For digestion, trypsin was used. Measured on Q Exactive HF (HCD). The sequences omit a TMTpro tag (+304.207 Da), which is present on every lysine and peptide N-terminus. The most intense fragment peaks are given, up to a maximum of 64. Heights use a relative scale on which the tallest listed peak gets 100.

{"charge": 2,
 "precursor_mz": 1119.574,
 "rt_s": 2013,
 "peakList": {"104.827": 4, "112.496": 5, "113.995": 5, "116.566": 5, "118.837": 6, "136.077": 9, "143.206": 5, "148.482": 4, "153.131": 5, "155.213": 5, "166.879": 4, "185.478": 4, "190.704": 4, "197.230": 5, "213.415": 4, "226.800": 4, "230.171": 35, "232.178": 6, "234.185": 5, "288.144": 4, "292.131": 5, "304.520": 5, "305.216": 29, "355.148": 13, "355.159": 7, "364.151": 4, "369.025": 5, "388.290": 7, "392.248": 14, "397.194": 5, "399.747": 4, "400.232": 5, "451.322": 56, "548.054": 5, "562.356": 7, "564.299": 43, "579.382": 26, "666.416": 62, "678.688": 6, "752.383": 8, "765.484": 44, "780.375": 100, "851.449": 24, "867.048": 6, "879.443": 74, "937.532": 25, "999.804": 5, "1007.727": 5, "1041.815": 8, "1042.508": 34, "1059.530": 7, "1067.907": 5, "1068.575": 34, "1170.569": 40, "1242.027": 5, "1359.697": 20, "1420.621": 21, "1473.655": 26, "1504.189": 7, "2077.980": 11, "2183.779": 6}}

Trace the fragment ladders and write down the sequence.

Neutral precursor mass: 2237.133 Da, from m/z 1119.574 at charge 2+.

From the C-terminus, the y series, with water plus one proton (19.018) as its origin:
y1 451.322: +432.304 = K(+304.21)
y2 579.382: +128.060 = Q
y3 666.416: +87.034 = S
y4 765.484: +99.068 = V
y6 937.532: +172.048 = a gap consistent with D + G
y7 1068.575: +131.043 = M
y9 1359.697: +291.122 = a gap consistent with Q + Y
Between the last y ion and the whole peptide (MH+): 878.44 = a stretch that the mass alone does not identify

b series, read from the N-terminus, starting from a proton (1.007):
b1 392.248: +391.241 = S with the terminal +304.21
b3 564.299: +172.051 = a gap consistent with D + G
b5 780.375: +216.076 = a gap consistent with C + L/I, or D + T, or E + S
b6 879.443: +99.068 = V
b7 1042.508: +163.065 = Y
b8 1170.569: +128.061 = Q
b 1473.655: +303.086 = a stretch that the mass alone does not identify

So far the sequence reads S(172.051 Da)(216.076 Da)VYQM(172.048 Da)VSQK, with masses in place of the unread parts.

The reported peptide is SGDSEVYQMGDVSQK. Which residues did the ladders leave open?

GD accounts for the 172.051 gap (calc. 172.048).
SE accounts for the 216.076 gap (calc. 216.075).
GD accounts for the 172.048 gap (calc. 172.048).
Its calculated mass is 2237.113 Da, and the precursor gives 2237.133.

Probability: 99%
Fragment ions: 136.077 = Imm-Y; 292.131 = internal YQ; 305.216 = whole tag; 392.248 = b1; 451.322 = y1; 562.356 = y2-NH3; 564.299 = b3; 579.382 = y2; 666.416 = y3; 752.383 = a5; 765.484 = y4; 780.375 = b5; 851.449 = a6; 879.443 = b6; 937.532 = y6; 1042.508 = b7; 1068.575 = y7; 1170.569 = b8; 1359.697 = y9; 1473.655 = b11